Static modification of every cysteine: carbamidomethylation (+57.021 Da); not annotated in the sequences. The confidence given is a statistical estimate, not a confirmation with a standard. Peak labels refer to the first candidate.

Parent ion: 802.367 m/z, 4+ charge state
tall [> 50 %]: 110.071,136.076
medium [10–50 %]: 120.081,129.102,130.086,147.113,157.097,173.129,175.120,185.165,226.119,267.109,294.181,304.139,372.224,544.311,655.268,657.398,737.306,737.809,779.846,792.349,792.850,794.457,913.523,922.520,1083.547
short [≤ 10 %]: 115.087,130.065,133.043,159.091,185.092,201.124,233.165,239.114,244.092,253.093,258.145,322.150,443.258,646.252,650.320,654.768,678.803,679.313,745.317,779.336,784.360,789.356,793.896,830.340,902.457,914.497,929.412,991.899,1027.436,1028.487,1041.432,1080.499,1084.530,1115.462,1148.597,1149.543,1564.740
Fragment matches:
y1	147.113
y3	372.224
y4	443.258
y5	544.311
y6	657.398
y7	794.457
b2	185.092
b3	322.150
b7	830.340
b8	929.412
y1-H2O	129.102
y1-NH3	130.086
y2-NH3	258.145
b3-H2O	304.139
a2	157.097
PQ internal	226.119
HE-CO internal	239.114
DH internal	253.093
HE internal	267.109
immonium H	110.071
immonium F	120.081
immonium C(cam)	133.043
immonium Y	136.076
Peptide call: SPHETYDVYCYVDHLDGDVFHITAPQK [90%]
Modified residues: only the fixed ones
Molecular formula: C144H204N36O46S
Monoisotopic mass: 3205.4451 Da
Backbone bonds with an ion: 10 of 26
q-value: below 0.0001
From protein: Versican core protein (VCAN, G1SHX8)
Residues: 287-313
Taxon: Oryctolagus cuniculus
Measured neutral mass: 3205.439 Da
Stretches of unproven order: S1-P2, E4-D7, Y9-F20, P25-Q26

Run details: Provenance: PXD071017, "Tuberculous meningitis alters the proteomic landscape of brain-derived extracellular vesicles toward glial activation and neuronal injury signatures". The biological material was derived from Oryctolagus cuniculus. Experimental condition: material: brain-derived extracellular vesicles. Protein cleavage by trypsin. The instrument in this experiment was Orbitrap Exploris 240.